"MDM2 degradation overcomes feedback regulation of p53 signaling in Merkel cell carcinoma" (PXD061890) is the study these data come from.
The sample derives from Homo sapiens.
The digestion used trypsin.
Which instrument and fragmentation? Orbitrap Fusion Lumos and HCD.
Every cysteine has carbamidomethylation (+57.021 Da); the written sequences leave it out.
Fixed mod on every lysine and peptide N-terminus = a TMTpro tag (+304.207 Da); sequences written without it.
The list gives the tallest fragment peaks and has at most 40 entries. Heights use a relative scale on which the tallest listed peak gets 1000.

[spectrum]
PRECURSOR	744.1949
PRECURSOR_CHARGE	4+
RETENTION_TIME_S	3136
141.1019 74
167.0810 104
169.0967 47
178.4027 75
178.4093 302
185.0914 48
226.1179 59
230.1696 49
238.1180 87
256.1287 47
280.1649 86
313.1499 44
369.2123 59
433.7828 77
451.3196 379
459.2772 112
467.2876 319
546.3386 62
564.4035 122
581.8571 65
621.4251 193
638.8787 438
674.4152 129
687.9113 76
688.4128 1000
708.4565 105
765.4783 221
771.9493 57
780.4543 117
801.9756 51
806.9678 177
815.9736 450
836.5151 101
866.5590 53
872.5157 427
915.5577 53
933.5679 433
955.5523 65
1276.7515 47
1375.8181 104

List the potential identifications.
* EKPQANVPSALPSLPAGSGLK - near certain

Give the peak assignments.
141.10 int(PA-CO) | 167.08 int(PS-H2O) | 169.10 int(PA) | 185.09 int(PS) | 226.12 int(PQ) | 238.12 int(PSA-H2O) | 256.13 int(PSA) | 313.15 int(PAGS) | 369.21 int(PSAL) | 433.78 b2++ | 451.32 y1 | 467.29 y7++ | 546.34 b4++ | 564.40 y2 | 581.86 b5++ | 621.43 y3 | 638.88 b6++ | 688.41 b7++ | 708.46 y4 | 765.48 y5 | 771.95 b9-NH3++ | 780.45 b9++ | 806.97 b10-H2O++ | 815.97 b10++ | 836.52 y6 | 866.56 b2 | 872.52 b11++ | 915.56 y7-H2O | 933.57 y7 | 955.55 b13-H2O++ | 1276.75 b6 | 1375.82 b7

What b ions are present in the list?
b2, b4, b5, b6, b7, b9, b10 and b11.